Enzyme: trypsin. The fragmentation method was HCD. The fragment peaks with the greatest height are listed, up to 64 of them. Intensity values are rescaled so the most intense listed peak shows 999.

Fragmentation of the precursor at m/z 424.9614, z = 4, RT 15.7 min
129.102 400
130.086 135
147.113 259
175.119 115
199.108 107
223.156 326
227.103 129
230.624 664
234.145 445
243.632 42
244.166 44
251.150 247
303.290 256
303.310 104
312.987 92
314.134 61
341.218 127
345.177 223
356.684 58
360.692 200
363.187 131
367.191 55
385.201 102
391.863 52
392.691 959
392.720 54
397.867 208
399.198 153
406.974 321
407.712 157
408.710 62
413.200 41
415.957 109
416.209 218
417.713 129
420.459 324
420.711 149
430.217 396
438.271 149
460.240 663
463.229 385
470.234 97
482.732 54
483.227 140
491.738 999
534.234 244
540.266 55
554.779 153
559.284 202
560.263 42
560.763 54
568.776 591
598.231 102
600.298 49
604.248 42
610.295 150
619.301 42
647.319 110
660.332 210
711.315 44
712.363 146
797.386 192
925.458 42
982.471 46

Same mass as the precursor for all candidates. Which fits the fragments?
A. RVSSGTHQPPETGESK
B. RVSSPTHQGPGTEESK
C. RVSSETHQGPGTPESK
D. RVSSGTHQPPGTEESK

Candidate C, RVSSETHQGPGTPESK. Matched b and y ions: 3 for A, 3 for B, 16 for C and 3 for D.

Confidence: 0.99
What each peak is: y1-H2O at 129.102, y1-NH3 at 130.086, y1 at 147.113, internal TP at 199.108, internal PE at 227.103, y4 2+ at 230.624, y2 at 234.145, internal PES at 314.134, y3-H2O at 345.177, y3 at 363.187, b7 2+ at 399.198, b12 3+ at 413.200, p-H2O 4+ at 420.459, p-H2O 4+ isotope at 420.711, y4 at 460.240, b8 2+ at 463.229, b9-H2O 2+ at 482.732, b9-NH3 2+ at 483.227, b9 2+ at 491.738, b10 2+ at 540.266, b5 at 559.284, b11-NH3 2+ at 560.263, b11-NH3 2+ isotope at 560.763, b11 2+ at 568.776, y6-H2O at 600.298, b12-H2O 2+ at 610.295, b12 2+ at 619.301, b6 at 660.332, b7 at 797.386, b9 at 982.471